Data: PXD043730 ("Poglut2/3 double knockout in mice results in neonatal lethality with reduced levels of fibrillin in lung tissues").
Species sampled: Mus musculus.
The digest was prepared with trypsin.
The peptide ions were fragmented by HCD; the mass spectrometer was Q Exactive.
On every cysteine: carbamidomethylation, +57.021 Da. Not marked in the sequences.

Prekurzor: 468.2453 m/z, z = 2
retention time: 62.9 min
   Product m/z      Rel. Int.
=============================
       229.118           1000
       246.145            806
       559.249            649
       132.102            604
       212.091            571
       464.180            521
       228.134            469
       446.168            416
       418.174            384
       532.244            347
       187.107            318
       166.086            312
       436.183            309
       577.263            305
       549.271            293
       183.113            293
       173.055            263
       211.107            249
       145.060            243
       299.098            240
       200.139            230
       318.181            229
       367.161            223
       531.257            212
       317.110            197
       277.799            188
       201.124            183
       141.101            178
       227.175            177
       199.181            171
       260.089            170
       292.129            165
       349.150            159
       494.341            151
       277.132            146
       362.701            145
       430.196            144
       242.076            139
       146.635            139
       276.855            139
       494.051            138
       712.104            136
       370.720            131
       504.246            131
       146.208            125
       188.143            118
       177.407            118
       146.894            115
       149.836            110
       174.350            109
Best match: DGSGFLINL
Estimated confidence: 0.99
Elemental formula: C42H66N10O14
Calculated mass: 934.4760 Da
Explained intensity: 57%
Bonds covered: 7 of 8
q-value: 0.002
Peptide ends: one end was not made by the enzyme
Ion assignments: 132.102 (y1), 145.060 (a2), 173.055 (b2), 199.181 (int LI-CO), 227.175 (int LI), 228.134 (y2-H2O), 229.118 (y2-NH3), 242.076 (b3-H2O), 246.145 (y2), 260.089 (b3), 292.129 (int SGF), 299.098 (b4-H2O), 317.110 (b4), 318.181 (int GFL), 349.150 (int GSGF), 436.183 (a5), 446.168 (b5-H2O), 464.180 (b5), 549.271 (a6), 559.249 (b6-H2O), 577.263 (b6)